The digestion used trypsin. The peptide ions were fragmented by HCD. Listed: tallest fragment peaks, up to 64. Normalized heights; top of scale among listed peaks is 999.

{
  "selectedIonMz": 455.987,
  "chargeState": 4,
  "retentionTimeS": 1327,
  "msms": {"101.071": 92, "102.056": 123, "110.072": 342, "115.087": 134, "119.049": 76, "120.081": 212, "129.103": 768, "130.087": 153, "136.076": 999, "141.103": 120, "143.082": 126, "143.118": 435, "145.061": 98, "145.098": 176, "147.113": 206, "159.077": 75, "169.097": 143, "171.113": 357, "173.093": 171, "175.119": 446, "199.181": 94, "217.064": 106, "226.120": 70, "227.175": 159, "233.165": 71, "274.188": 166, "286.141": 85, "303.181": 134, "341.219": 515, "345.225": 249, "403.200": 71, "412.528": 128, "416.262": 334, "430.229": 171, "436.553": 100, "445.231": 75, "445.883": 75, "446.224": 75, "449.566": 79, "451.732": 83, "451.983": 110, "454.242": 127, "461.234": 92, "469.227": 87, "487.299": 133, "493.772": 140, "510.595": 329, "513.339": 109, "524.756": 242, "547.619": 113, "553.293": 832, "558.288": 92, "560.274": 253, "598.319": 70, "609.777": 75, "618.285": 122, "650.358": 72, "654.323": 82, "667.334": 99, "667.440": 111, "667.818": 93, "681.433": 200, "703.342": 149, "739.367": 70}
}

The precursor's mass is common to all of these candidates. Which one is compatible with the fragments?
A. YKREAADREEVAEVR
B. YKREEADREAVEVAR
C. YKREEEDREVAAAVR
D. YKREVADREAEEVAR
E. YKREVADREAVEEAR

C, peptide YKREEEDREVAAAVR. b and y ions matched in the spectrum: 5 for A, 6 for B, 14 for C, 4 for D and 3 for E.

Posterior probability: 0.99
Fragment ions: Y immonium = 136.076 | y14³⁺ = 553.293 | y1 = 175.119 | y4 = 416.262 | y13³⁺ = 510.595 | y3 = 345.225 | y2 = 274.188 | b11²⁺ = 703.342 | y9²⁺ = 493.772 | y5 = 487.299 | b9³⁺ = 412.528 | E immonium = 102.056 | b9²⁺ = 618.285 | precursor-NH3⁴⁺ M+1 = 451.983 | b10²⁺ = 667.818 | y10²⁺ = 558.288 | b11³⁺ = 469.227 | precursor-NH3⁴⁺ = 451.732 | b9-NH3²⁺ = 609.777